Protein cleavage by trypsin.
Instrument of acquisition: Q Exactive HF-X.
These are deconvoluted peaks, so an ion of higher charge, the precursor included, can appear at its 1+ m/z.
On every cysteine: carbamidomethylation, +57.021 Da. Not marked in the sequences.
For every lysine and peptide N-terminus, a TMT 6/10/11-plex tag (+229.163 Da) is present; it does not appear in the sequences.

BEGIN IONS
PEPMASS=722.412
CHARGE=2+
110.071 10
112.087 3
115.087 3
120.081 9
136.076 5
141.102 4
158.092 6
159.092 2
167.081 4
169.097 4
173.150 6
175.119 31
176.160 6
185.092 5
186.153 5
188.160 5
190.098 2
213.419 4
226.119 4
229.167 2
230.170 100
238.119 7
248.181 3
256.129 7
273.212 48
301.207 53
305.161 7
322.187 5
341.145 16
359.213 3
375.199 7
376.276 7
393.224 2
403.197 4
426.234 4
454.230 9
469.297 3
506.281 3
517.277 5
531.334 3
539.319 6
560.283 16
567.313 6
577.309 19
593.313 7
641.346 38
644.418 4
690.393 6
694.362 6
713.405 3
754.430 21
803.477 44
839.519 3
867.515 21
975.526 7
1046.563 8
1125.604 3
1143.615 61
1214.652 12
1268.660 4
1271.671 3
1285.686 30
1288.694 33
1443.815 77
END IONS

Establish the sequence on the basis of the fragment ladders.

With a charge of 2+, the precursor at m/z 722.412 amounts to 1442.809 Da as a neutral molecule.

y series | from C-terminus | start H2O + H+ (19.018):
y1 175.119: +156.101 = R
y2 322.187: +147.068 = F
y3 393.224: +71.037 = A
y5 577.309: +184.085 = a gap, perhaps P + S
y6 690.393: +113.084 = L/I
y7 803.477: +113.084 = L/I
y9 975.526: +172.049 = a gap, perhaps D + G
y10 1046.563: +71.037 = A
y11 1143.615: +97.052 = P
How far from the last y ion to MH+? 300.20 = A with the terminal +229.16

Take a proton (1.007) as the start and read the b series from the N-terminus:
b1 301.207: +300.200 = A with the terminal +229.16
b3 469.297: +168.090 = a gap, perhaps A + P
b5 641.346: +172.049 = a gap, perhaps D + G
b6 754.430: +113.084 = L/I
b7 867.515: +113.085 = L/I

Result: APA{172.049}LL{184.085}AFR, incomplete where a mass is shown. Any L could be I.

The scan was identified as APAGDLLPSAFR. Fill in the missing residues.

GD accounts for the 172.049 gap (calc. 172.048).
PS accounts for the 184.085 gap (calc. 184.085).
Total: 1442.808 Da calculated, 1442.809 Da from the precursor.

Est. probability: 0.99
Annotation: 175.119: y1 | 322.187: y2 | 393.224: y3 | 577.309: y5 | 690.393: y6 | 803.477: y7 | 975.526: y9 | 1046.563: y10 | 1143.615: y11 | 301.207: b1 | 469.297: b3 | 641.346: b5 | 754.430: b6 | 867.515: b7 | 158.092: y1-NH3 | 305.161: y2-NH3 | 560.283: y5-NH3 | 1125.604: y11-H2O | 273.212: a1 | 839.519: a7 | 713.405: p-H2O++ | 1443.815: p | 141.102: int(PA-CO) | 167.081: int(PS-H2O) | 169.097: int(PA) | 185.092: int(PS) | 226.119: int(PAG) | 238.119: int(PSA-H2O) | 256.129: int(PSA) | 341.145: int(PAGD) | 403.197: int(PSAF) | 454.230: int(PAGDL) | 567.313: int(PAGDLL) | 112.087: immonium R-NH3 | 120.081: immonium F | 230.170: whole tag